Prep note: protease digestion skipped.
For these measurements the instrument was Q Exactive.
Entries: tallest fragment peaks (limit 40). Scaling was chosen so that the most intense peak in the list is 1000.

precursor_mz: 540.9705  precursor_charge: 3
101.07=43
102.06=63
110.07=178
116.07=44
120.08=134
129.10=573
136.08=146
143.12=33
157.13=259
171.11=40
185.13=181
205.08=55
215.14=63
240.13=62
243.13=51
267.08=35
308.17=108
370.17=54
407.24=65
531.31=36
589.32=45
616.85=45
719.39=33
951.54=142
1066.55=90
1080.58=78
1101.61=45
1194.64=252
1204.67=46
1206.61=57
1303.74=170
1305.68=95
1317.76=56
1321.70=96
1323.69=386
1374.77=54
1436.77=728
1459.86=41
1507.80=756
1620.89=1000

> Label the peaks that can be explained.
205.08 y2, 1066.55 y9, 1194.64 y10, 1323.69 y11, 1436.77 y12, 1507.80 y13, 185.13 b2, 1317.76 b11, 589.32 y10-NH3(2+), 1305.68 y11-H2O, 157.13 a2, 1620.89 prec, 143.12 int(VA-CO), 171.11 int(VA), 215.14 int(LE-CO), 243.13 int(LE), 102.06 E immonium, 136.08 Y immonium

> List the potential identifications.
LALEKDYVRTKVAD [firm]